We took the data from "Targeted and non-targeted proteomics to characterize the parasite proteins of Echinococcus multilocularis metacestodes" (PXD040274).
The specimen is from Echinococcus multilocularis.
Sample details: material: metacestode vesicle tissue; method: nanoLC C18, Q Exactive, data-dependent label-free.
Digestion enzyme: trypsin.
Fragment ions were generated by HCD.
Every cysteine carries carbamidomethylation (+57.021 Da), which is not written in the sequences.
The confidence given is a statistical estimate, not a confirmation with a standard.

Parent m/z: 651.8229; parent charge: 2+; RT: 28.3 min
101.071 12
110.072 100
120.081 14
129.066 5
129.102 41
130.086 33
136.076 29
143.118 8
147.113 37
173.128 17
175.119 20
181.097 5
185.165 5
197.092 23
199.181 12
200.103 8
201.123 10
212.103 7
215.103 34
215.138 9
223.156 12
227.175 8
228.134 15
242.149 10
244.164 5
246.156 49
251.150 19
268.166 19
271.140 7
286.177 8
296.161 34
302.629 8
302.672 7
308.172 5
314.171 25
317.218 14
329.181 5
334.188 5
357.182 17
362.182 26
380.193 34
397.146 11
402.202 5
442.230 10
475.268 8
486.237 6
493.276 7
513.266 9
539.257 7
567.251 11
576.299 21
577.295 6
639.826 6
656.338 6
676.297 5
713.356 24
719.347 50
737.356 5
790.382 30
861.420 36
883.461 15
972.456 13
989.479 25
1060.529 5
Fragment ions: y1 +R 175.119 | y2 +A 246.156 | y6 719.347 | y7 +A 790.382 | y8 +A 861.420 | y9 +Q 989.479 | b2 +(ac)-AT 215.103 | b3 +V 314.171 | b4 +Q 442.230 | b5 +A 513.266 | y9-NH3 972.456 | y9-H2O 2+ 486.237 | b2-H2O 197.092 | b3-H2O 296.161 | a3 286.177 | int. QAA 271.140 | int. TVQ 329.181 | Imm-Q 101.071 | Imm-F 120.081
Peptide: (ac)-ATVQAAPNFDAR - 0.99
Calculated mass: 1301.6364 Da
Bond coverage: 7 of 11
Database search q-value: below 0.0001
Protein: Annexin (EmuJ_000244000, A0A087W210)
Organism: Echinococcus multilocularis
Order not fixed by the main ion series: A1-T2, P7-D10